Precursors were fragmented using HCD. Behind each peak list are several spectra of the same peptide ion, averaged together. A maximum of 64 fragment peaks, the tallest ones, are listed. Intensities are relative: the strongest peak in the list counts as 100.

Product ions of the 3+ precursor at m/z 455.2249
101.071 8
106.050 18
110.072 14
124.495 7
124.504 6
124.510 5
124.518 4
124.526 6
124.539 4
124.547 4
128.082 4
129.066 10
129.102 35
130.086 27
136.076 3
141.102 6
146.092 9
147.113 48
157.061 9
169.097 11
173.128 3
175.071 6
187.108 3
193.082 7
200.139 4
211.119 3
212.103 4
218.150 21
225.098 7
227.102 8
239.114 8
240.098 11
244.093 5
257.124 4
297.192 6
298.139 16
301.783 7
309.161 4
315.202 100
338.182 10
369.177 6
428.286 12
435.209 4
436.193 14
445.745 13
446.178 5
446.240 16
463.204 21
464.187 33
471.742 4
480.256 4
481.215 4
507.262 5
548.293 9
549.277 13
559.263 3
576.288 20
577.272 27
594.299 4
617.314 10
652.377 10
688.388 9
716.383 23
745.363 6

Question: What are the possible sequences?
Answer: RPPEHVPEAASSS, probability 0.99

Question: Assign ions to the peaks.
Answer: {"716.383": "b6", "106.050": "y1", "110.072": "H immonium", "617.314": "b5", "688.388": "a6", "193.082": "y2", "175.071": "y2-H2O", "507.262": "b9++", "471.742": "b8++", "480.256": "b4", "309.161": "b5++"}